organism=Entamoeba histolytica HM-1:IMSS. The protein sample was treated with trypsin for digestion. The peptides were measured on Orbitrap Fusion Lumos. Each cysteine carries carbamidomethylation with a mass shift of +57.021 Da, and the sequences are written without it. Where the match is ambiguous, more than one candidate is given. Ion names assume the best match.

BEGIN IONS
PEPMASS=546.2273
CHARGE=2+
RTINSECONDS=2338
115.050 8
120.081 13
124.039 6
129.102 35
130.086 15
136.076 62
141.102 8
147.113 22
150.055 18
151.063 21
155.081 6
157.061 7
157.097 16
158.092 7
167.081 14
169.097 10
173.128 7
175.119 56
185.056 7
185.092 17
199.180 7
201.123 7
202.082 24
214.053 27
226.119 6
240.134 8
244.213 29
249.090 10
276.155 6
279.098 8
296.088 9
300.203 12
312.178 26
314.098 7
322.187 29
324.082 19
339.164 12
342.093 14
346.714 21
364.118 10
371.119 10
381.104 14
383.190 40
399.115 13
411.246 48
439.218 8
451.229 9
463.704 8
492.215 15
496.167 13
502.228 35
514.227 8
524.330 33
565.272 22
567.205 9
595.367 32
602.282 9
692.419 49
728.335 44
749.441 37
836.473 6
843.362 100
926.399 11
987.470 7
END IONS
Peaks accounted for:
175.119,y_1
322.187,y_2
451.229,y_3
565.272,y_4
728.335,y_5
843.362,y_6
249.090,b_2
364.118,b_3
158.092,y_1-NH3
926.399,y_7-CH4SO
185.092,b_2-CH4SO
514.227,precursor-CH4SO++
120.081,imm. F
136.076,imm. Y
Proposed peptide: TM(+15.99)DYNEFR, probability 99%
Mods: oxidation on M2
Formula: C46H66N12O17S
Protein: ethanolamine kinase (EHI_148580, C4LT28)
Position in protein: 136-143
Measured neutral mass: 1090.440 Da
Order not fixed by the main ion series: T1-M2